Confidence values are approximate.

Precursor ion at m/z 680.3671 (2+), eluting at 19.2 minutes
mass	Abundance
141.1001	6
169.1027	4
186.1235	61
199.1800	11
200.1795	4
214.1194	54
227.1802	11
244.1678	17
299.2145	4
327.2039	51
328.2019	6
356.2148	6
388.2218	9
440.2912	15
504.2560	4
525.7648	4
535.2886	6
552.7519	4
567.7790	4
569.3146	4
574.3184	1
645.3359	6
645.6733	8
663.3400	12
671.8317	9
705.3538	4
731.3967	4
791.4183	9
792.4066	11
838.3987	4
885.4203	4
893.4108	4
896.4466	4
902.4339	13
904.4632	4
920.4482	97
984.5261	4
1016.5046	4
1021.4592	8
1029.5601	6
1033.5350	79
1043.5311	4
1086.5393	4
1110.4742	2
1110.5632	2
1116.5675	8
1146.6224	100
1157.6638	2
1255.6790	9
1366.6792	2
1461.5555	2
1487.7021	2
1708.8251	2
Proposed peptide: NVLIEQQFGSPK 0.99
Mods: none
Neutral mass: 1358.720 Da
What each peak is: a2 at 186.1235; b2 at 214.1194; y2 at 244.1678; b3 at 327.2039; y4 at 388.2218; b4 at 440.2912; y5 at 535.2886; y6-H2O at 645.3359; y6 at 663.3400; y7 at 791.4183; y8-H2O at 902.4339; y8 at 920.4482; y9-NH3 at 1016.5046; y9 at 1033.5350; b10 at 1116.5675; y10 at 1146.6224

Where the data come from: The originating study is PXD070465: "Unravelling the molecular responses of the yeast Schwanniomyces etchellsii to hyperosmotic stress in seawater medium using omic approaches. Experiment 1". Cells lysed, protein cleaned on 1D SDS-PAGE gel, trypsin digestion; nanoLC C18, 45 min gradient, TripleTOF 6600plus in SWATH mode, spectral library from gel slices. Sample conditions: organism: Schwanniomyces etchellsii; strain: CECT 11406; material: yeast cells. Peptides were produced with trypsin as the protease. For these measurements the instrument was TripleTOF 6600+.